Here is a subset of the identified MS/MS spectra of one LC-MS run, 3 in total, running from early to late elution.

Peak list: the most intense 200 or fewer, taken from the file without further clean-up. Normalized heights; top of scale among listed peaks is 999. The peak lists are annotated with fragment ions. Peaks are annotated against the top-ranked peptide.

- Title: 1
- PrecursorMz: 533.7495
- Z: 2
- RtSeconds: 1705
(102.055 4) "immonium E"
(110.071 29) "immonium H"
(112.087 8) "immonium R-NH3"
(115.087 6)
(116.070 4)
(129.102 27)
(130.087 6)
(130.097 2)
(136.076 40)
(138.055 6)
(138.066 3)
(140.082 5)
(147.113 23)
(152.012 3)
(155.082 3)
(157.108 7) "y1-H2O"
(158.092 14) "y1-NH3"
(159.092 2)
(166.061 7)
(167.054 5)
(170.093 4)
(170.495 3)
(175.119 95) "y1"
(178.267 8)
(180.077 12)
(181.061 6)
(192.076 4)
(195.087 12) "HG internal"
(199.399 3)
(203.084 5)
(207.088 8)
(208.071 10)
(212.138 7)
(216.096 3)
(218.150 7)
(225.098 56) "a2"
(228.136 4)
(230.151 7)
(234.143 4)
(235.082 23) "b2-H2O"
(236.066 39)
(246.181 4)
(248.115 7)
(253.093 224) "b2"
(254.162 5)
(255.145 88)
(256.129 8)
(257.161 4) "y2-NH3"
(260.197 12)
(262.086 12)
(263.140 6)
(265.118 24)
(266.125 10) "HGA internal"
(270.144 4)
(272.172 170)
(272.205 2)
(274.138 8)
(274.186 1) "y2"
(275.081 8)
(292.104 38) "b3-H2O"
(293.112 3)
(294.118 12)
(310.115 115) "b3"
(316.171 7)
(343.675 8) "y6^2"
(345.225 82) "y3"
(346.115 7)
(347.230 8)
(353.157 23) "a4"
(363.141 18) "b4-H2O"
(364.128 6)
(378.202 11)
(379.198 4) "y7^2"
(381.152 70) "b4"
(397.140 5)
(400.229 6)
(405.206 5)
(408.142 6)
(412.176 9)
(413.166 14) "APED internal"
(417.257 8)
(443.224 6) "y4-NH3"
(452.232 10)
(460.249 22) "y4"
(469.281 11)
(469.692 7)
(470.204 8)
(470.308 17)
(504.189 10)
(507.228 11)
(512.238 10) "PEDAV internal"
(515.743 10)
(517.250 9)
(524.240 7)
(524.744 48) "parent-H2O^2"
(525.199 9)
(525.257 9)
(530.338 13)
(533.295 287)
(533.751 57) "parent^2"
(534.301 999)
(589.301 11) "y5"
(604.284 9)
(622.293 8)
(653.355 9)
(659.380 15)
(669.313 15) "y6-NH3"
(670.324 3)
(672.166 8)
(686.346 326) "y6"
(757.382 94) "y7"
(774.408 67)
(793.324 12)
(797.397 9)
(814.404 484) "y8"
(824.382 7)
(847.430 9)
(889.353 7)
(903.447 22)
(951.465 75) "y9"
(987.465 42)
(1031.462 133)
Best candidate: DHGAPEDAVR [0.99]
Theoretical neutral mass: 1065.4839 Da
Order taken from the database: none

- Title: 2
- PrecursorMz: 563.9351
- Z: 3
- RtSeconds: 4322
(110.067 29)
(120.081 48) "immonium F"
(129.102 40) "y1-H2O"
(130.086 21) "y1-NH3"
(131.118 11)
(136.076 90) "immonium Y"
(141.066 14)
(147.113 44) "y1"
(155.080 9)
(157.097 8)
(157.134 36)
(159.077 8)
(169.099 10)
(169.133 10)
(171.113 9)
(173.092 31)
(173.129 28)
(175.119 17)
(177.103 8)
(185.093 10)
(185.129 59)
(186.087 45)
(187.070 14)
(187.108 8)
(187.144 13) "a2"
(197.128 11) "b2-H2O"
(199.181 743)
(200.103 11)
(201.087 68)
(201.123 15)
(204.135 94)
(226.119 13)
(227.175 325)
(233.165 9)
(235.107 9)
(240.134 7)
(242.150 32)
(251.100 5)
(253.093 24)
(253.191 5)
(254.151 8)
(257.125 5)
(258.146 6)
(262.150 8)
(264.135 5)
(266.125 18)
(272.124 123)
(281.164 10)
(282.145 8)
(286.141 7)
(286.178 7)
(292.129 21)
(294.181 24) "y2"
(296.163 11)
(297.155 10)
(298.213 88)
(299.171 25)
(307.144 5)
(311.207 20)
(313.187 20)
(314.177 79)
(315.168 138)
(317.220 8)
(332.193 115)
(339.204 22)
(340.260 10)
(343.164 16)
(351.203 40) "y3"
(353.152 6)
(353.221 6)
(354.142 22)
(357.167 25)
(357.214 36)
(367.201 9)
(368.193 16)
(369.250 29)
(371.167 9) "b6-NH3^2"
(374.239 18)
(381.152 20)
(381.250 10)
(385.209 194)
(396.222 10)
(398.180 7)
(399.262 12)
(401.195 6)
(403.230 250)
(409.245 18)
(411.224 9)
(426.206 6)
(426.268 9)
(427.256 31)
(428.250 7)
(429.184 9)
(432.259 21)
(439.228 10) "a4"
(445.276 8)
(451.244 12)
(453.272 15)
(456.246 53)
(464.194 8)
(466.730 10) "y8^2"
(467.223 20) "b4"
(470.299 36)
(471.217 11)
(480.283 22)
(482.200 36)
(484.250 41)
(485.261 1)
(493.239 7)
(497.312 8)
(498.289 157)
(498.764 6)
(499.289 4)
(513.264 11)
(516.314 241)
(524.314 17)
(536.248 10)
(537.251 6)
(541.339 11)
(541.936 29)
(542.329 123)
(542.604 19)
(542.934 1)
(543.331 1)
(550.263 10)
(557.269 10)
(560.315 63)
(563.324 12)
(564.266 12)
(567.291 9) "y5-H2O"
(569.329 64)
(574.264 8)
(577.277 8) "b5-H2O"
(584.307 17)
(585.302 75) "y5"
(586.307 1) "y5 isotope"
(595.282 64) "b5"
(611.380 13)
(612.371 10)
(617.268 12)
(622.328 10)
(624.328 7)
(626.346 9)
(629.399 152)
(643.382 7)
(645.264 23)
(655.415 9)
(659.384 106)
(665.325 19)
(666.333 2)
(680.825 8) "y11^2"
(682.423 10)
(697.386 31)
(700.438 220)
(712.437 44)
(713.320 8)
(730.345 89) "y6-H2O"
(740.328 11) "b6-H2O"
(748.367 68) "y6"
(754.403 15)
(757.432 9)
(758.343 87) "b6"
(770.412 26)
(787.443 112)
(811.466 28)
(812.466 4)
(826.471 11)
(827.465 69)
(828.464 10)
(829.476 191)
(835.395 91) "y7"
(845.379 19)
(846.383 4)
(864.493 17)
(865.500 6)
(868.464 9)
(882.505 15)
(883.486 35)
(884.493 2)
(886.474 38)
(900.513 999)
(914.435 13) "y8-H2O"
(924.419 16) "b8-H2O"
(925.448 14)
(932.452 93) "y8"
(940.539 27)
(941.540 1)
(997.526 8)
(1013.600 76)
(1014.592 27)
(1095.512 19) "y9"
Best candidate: LTDHQYPSYSFGFK [0.90]
Theoretical neutral mass: 1688.7835 Da
Order taken from the database: L1-D3, S10-F11
Apparently also in the isolation window: IIAEAILAQGK, 2+, precursor 563.85. Ions: y2 = 204.135, b2 = 227.175, b3 = 298.213, y3 = 332.193, y4 = 403.230, b4 = 427.256, b5 = 498.289, y5 = 516.314, b6 = 611.380, y6 = 629.399, y7 = 700.438, y8 = 829.476, y9 = 900.513, y10 = 1013.600

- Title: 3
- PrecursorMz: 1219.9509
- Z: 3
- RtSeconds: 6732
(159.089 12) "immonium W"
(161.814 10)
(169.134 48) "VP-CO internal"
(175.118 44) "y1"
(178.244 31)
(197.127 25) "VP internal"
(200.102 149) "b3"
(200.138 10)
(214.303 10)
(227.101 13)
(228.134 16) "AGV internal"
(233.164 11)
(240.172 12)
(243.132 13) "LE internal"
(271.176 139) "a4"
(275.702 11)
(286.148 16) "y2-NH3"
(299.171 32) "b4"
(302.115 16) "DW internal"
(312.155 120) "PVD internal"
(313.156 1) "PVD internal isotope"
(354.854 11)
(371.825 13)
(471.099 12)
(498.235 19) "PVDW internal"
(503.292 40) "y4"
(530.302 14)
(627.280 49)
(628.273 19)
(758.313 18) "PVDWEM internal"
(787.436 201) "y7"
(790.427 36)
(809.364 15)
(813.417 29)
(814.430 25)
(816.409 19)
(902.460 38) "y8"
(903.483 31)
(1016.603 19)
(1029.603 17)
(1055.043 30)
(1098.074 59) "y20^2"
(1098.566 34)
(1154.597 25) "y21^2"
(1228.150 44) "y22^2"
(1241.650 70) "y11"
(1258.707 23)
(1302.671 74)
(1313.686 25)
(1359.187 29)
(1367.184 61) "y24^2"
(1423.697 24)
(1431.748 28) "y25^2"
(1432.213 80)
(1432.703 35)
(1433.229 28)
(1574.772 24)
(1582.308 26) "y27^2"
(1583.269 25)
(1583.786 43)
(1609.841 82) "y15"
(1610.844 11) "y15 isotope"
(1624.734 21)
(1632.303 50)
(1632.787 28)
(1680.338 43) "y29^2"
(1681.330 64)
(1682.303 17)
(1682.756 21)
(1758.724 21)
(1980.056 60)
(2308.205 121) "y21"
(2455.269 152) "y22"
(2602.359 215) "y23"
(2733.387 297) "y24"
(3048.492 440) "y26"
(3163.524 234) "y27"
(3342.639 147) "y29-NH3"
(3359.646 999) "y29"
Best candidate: AAGVPVDWEMFFLSEVNRPLSAPLEDVANSIQR [0.99]
Theoretical neutral mass: 3656.8297 Da
Order taken from the database: A1-G3, P5-V6, S14-R18, P19-A22, P23-E25, V27-N29, S30-Q32

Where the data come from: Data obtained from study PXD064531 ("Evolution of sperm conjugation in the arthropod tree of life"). The study traces how sperm conjugation evolved across arthropods and uses comparative proteomics of spermatostyles (sperm conjugate structures) from true bugs to test for molecular convergence with beetles. Spermatostyles pooled from several males were prepared in two replicate samples per species, each split into four gel slices. Conditions of this sample: organism: Cuerna striata; material: spermatostyles (pooled from several males); extract: SDS-PAGE gel slice, in-gel tryptic digest; fraction: gel slice 2. Protein digestion was performed with trypsin. The experiment used Orbitrap Fusion Lumos as its mass spectrometer.